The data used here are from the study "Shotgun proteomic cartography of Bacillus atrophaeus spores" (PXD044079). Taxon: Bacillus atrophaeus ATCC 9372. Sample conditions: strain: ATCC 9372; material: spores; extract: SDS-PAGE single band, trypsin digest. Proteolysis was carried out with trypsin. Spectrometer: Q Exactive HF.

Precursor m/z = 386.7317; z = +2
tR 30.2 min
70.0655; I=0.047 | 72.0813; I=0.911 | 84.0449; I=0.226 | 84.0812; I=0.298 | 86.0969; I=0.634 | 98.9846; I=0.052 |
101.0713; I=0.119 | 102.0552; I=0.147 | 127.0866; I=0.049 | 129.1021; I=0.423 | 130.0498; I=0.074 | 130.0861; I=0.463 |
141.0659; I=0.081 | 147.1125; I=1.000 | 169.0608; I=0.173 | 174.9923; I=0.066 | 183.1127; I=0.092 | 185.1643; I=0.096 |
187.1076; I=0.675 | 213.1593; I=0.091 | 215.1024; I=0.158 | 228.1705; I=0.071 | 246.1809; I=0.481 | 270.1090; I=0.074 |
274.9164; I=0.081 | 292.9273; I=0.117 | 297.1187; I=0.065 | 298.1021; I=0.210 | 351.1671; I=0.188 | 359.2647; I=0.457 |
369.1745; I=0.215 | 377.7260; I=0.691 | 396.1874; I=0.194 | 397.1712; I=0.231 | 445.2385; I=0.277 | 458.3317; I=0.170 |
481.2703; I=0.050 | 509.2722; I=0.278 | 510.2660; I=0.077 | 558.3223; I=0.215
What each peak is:
- 147.1125: y(1) +K
- 246.1809: y(2) +V
- 359.2647: y(3) +L
- 458.3317: y(4) +V
- 129.1021: y(1)-18
- 130.0861: y(1)-17
- 228.1705: y(2)-18
- 169.0608: b(2)-17
- 297.1187: b(3)-18
- 298.1021: b(3)-17
- 396.1874: b(4)-18
- 397.1712: b(4)-17
- 509.2722: b(5)-18
- 510.2660: b(5)-17
- 101.0713: a(1)
- 377.7260: prec-18^2
- 185.1643: internal VL-28
- 213.1593: internal VL
- 72.0813: imm V
- 84.0449: imm E-18
- 84.0812: imm K-17
- 86.0969: imm L/I
- 102.0552: imm E
Shortlist:
#1 QGEVLVK	99%
PTMs: none | Formula: C34H61N9O11 | Monoisotopic mass: 771.4491 Da | Matched intensity: 75% | Cleavages seen: 4 of 6 | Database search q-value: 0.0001 | Protein match: Oxidoreductase (BATR1942_01325, A0ABM5LU34) | Species: Bacillus atrophaeus | Measured neutral mass: 771.449 Da | Stretches of unproven order: Q1-E3